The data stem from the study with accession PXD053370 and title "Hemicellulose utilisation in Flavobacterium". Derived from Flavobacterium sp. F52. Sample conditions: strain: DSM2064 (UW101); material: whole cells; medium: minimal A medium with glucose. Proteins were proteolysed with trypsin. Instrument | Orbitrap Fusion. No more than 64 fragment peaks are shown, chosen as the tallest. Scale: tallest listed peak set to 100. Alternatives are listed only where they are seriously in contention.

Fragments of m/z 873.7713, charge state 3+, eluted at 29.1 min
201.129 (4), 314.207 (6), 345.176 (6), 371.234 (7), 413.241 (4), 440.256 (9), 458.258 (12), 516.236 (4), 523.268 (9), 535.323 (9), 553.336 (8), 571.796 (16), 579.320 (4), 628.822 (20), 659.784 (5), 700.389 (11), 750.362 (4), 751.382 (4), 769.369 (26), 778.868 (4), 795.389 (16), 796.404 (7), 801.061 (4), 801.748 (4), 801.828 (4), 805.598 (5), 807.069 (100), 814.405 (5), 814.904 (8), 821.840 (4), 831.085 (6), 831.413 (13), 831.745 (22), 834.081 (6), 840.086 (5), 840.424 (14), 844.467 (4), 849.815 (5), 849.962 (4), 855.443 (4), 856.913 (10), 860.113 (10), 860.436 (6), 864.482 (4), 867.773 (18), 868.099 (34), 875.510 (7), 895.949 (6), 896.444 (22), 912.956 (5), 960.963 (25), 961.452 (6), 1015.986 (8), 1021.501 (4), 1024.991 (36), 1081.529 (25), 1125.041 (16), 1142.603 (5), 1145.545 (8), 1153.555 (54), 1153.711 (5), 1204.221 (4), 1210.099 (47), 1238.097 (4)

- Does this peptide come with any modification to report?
  No, none.

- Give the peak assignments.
  579.320 [y4]; 795.389 [y6]; 523.268 [y8++]; 1142.603 [y9]; 571.796 [y9++]; 628.822 [y10++]; 750.362 [y12++]; 814.405 [y13++]; 895.949 [y14++]; 1024.991 [y16++]; 1081.529 [y17++]; 1125.041 [y18++]; 1153.555 [y19++]; 769.369 [y19+++]; 1210.099 [y20++]; 807.069 [y20+++]; 840.086 [y21+++]; 314.207 [b3]; 371.234 [b4]; 458.258 [b5]; 700.389 [b7]; 912.956 [b16++]; 1015.986 [y16-H2O++]; 440.256 [b5-H2O]; 553.336 [b6-H2O]; 778.868 [b14-H2O++]; 867.773 [prec-H2O+++]; 868.099 [prec-NH3+++]; 814.904 [y13++ isotope]; 840.424 [y21+++ isotope]

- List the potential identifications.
  TVIGSIEEYKQDNPHLTDRFEK [very high, 99%]